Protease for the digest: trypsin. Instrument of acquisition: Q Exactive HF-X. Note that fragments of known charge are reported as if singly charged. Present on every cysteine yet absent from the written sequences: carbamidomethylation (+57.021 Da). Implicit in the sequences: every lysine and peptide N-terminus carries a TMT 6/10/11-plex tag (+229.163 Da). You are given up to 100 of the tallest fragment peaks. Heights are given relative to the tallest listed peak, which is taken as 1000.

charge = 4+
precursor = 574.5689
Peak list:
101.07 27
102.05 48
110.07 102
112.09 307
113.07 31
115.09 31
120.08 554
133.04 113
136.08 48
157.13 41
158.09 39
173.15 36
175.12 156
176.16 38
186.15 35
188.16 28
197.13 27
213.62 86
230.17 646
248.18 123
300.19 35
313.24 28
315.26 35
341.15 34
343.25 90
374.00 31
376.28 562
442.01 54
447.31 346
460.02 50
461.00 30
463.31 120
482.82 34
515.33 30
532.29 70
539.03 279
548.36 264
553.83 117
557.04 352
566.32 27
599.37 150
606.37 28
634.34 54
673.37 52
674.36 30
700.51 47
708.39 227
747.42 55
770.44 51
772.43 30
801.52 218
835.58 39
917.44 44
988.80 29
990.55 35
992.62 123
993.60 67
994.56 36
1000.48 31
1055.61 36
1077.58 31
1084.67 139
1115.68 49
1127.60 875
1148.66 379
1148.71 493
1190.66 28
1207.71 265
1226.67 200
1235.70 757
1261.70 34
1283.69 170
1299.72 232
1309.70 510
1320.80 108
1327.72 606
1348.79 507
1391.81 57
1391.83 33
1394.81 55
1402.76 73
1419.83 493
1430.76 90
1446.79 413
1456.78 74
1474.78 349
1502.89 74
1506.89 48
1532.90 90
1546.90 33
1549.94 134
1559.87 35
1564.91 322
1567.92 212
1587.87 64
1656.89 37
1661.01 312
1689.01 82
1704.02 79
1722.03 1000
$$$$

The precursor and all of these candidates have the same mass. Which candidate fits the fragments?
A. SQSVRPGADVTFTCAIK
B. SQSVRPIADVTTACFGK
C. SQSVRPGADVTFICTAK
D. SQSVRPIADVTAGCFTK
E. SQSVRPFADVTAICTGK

Choice C, SQSVRPGADVTFICTAK.

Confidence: confident
Fragment annotation: 376.28 (y(1)), 447.31 (y(2)), 548.36 (y(3)), 708.39 (y(4)), 1283.69 (y(9)), 532.29 (b(3)), 1127.60 (b(9)), 1226.67 (b(10)), 1327.72 (b(11)), 1474.78 (b(12)), 1587.87 (b(13)), 770.44 (b(5)-NH3), 994.56 (b(8)-H2O), 1309.70 (b(11)-H2O), 1456.78 (b(12)-H2O), 1299.72 (a(11)), 1446.79 (a(12)), 1559.87 (a(13)), 341.15 (int(PGAD)), 101.07 (Q immonium), 112.09 (R-NH3 immonium), 120.08 (F immonium), 133.04 (C(cam) immonium), 230.17 (cleaved tag)